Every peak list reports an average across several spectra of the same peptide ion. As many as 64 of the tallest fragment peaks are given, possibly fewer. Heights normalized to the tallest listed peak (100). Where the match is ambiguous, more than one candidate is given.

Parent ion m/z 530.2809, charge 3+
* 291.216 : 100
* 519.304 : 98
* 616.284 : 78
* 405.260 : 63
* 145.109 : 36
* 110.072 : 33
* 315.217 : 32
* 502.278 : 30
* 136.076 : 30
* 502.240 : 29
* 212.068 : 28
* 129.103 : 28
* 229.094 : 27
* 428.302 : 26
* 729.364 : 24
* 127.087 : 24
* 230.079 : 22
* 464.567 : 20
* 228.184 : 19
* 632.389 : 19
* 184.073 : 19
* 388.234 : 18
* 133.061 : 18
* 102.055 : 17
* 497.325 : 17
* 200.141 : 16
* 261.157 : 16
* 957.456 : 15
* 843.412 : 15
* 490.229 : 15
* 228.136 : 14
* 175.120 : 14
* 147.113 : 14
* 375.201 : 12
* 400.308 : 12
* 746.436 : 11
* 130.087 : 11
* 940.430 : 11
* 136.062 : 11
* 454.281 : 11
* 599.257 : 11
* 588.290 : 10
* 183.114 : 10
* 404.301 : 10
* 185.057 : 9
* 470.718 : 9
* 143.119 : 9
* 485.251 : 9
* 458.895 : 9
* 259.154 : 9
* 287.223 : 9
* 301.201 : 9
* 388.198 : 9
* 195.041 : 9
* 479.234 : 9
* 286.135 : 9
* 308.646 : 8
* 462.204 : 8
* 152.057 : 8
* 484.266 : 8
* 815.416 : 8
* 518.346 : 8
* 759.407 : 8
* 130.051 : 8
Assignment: (+144.10)-ENNNLNNINNK(+144.10)
Reliability: 0.99
Modified residues: an iTRAQ 4-plex tag on the N-terminus and an iTRAQ 4-plex tag on K11 | Monoisotopic mass: 1587.8209 Da | Matched intensity: 52%
Explained peaks: y1 291.216 | y2 405.260 | y3 519.304 | y4 632.389 | y5 746.436 | b2 388.198 | b3 502.240 | b4 616.284 | b5 729.364 | b6 843.412 | b7 957.456 | y2-NH3 388.234 | y3-NH3 502.278 | b4-NH3 599.257 | b7-NH3 940.430 | a4 588.290 | a6 815.416 | int NL-CO 200.141 | int NL 228.136 | int NN 229.094 | E immonium 102.055 | whole tag 145.109

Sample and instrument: The specimen is from Plasmodium falciparum. Note that fragmentation was by HCD.